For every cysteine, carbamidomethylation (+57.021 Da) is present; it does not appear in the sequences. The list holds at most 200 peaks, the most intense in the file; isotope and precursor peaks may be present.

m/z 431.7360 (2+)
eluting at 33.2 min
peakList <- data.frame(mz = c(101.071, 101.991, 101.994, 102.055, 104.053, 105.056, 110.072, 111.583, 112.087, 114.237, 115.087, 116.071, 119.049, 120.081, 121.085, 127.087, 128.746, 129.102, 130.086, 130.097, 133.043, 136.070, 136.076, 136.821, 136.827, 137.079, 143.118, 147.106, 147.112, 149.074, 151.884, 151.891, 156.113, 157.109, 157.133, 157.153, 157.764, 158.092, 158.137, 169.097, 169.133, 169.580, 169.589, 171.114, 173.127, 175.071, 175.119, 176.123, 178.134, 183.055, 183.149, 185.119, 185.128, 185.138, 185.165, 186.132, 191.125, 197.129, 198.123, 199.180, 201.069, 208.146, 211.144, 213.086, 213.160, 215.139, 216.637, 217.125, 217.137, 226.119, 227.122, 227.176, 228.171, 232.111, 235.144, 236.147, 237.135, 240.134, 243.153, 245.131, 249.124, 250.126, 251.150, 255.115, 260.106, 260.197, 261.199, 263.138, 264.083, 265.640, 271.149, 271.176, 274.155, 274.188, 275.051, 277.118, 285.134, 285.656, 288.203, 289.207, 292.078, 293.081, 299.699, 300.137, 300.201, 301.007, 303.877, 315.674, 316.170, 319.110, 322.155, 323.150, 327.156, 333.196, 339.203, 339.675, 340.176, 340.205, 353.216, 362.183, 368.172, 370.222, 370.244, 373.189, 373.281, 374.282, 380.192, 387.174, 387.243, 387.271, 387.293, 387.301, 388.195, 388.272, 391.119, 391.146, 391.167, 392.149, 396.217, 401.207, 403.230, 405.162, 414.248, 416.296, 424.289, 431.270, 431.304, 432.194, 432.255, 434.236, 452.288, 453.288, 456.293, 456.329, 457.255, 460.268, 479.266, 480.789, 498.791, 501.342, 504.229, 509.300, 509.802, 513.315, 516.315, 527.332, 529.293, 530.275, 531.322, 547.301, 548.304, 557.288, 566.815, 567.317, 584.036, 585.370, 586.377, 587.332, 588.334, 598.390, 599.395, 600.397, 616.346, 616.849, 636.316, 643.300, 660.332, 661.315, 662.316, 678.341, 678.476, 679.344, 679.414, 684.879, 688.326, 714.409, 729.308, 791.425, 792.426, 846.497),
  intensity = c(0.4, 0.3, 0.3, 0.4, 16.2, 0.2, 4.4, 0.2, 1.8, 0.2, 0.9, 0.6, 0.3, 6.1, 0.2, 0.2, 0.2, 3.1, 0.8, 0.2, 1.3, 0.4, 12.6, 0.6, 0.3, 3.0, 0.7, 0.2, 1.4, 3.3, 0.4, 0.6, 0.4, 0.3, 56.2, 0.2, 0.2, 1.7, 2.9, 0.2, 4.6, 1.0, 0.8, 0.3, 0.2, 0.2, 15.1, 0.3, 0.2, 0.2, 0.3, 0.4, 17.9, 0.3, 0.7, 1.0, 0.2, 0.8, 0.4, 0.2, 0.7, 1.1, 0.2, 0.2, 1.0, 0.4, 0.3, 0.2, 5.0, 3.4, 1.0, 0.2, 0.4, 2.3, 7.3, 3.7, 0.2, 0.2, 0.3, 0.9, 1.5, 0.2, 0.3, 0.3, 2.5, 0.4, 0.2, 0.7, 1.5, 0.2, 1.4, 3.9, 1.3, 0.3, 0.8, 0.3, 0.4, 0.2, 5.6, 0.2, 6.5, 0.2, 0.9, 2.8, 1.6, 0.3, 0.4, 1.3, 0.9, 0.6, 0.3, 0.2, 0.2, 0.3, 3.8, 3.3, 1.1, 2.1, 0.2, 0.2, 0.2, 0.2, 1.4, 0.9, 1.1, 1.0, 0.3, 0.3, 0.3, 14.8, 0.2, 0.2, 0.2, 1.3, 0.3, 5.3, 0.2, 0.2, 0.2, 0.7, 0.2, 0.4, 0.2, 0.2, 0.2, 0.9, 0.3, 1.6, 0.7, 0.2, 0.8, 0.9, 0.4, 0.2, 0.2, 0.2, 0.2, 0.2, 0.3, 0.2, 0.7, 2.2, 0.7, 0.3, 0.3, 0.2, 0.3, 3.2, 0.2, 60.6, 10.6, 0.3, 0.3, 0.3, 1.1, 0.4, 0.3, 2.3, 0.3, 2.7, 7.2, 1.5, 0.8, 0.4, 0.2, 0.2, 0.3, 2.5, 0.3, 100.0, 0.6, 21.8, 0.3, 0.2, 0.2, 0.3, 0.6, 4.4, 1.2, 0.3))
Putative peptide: ALMCVLR
Certainty: almost certain
Competing matches: none
Modified residues: only the fixed ones
Chemical formula: C36H67N11O9S2
Precursor error: +1.1 ppm
Cleavages seen: 6 of 6
From protein: Translation initiation factor IF-3, mitochondrial (MTIF3, Q9H2K0)
Protein's organism: Homo sapiens
Order not shown by the fragments: none
Fragment annotation: [(104.05, "M immonium"), (105.06, "M immonium isotope"), (112.09, "R-NH3 immonium"), (133.04, "C(cam) immonium"), (157.11, "y1-H2O"), (157.13, "a2"), (158.09, "y1-NH3"), (175.12, "y1"), (176.12, "y1 isotope"), (185.13, "b2"), (185.17, "internal VL-CO"), (186.13, "b2 isotope"), (213.16, "internal VL"), (217.14, "internal LM-CO"), (232.11, "internal CV-CO"), (245.13, "internal LM"), (260.11, "internal CV"), (264.08, "internal MC-CO"), (265.64, "y4-NH3++"), (271.18, "y2-NH3"), (274.16, "y4++"), (288.20, "y2"), (289.21, "y2 isotope"), (292.08, "internal MC"), (293.08, "internal MC isotope"), (316.17, "b3"), (339.68, "y5++"), (340.18, "y5++ isotope"), (370.24, "y3-NH3"), (373.19, "internal CVL"), (387.27, "y3"), (391.15, "internal MCV"), (392.15, "internal MCV isotope"), (396.22, "y6++"), (405.16, "internal LMC"), (504.23, "internal LMCV"), (529.29, "y4-H2O"), (530.28, "y4-NH3"), (547.30, "y4"), (548.30, "y4 isotope"), (661.32, "y5-NH3"), (662.32, "y5-NH3 isotope"), (678.34, "y5"), (679.34, "y5 isotope"), (791.43, "y6"), (792.43, "y6 isotope")]

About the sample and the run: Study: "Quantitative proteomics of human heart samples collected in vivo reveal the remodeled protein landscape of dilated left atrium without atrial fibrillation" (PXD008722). Biological source: Homo sapiens. Recorded for this sample: material: right atrium biopsy; clinical group: mitral valve regurgitation; fraction: 5. The protein sample was treated with trypsin for digestion. How were the spectra acquired? On Q Exactive, using HCD.